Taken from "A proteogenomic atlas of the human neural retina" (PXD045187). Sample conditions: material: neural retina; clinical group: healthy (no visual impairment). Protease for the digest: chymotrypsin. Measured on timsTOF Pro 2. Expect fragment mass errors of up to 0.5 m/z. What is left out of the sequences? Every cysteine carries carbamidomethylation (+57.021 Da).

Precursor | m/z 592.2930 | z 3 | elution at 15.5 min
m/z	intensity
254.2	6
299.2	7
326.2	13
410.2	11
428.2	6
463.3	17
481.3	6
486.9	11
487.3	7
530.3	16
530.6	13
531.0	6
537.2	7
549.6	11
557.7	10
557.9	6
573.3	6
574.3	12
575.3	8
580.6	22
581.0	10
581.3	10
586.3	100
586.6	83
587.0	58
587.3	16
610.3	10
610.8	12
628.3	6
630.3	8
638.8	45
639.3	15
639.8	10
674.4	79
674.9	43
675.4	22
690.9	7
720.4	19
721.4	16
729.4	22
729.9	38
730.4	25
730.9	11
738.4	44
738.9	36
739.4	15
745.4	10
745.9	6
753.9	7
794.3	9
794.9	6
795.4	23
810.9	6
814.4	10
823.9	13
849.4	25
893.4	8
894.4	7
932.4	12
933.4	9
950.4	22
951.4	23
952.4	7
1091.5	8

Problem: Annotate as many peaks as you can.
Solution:
- 326.2: y3+
- 463.3: y4+
- 720.4: y6+
- 849.4: y7+
- 1091.5: y9+
- 610.3: y10++
- 638.8: y11++
- 674.4: y12++
- 738.4: y13++
- 794.9: y14++
- 530.6: y14+++
- 549.6: y15+++
- 428.2: b4+
- 753.9: b14++
- 573.3: y5-H2O+
- 574.3: y5-NH3+
- 410.2: b4-H2O+
- 481.3: b5-H2O+
- 586.3: precursor-H2O+++

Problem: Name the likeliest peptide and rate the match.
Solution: EGIQAGKELEEQHGIH
Match confidence: 0.99
Other contenders: none